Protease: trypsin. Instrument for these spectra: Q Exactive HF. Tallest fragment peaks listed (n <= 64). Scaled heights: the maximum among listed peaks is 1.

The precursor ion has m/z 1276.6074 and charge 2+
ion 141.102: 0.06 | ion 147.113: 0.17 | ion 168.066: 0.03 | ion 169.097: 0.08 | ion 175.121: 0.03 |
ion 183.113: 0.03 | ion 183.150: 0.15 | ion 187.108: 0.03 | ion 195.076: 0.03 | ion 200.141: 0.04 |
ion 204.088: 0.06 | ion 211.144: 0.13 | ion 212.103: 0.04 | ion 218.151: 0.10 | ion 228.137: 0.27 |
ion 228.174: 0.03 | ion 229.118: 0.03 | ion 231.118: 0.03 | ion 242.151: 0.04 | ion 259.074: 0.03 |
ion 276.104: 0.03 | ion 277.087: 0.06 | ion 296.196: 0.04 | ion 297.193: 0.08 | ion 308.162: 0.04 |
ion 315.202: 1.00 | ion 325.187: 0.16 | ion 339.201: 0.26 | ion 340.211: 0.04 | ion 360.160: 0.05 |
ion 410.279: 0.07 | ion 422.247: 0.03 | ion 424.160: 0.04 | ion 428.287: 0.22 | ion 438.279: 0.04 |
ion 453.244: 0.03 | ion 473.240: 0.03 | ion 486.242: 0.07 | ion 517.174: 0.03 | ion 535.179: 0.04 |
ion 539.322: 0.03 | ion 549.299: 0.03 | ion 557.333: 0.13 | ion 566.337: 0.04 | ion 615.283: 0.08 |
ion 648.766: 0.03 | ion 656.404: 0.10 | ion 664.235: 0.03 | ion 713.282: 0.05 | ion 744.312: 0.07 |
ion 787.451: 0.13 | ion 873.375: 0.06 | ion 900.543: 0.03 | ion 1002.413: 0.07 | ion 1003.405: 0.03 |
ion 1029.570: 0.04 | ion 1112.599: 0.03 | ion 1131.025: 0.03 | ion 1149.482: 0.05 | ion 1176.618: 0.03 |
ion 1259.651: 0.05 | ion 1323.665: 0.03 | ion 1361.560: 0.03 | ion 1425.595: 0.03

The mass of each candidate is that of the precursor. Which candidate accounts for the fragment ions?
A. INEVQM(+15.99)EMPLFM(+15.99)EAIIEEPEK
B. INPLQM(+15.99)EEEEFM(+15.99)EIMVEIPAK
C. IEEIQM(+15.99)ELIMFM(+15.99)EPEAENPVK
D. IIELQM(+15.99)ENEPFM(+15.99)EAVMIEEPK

B

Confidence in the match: very high
What each peak is:
141.102: int. PA-CO
147.113: y1
169.097: int. PA
183.150: int. PL-CO
200.141: a2
211.144: int. PL
212.103: int. NP
218.151: y2
228.137: b2
229.118: int. VE
231.118: int. MV
242.151: int. LQ
259.074: int. M(+15.99)E-H2O
276.104: int. QM(+15.99)
277.087: int. M(+15.99)E
297.193: a3
308.162: b3-NH3
315.202: y3
325.187: b3
360.160: int. MVE
410.279: y4-H2O
428.287: y4
438.279: b4
486.242: int. PLQM(+15.99)
539.322: y5-H2O
549.299: b5-NH3
557.333: y5
566.337: b5
615.283: int. PLQM(+15.99)E
656.404: y6
787.451: y7
900.543: y8
1029.570: y9
1176.618: y10
1323.665: y11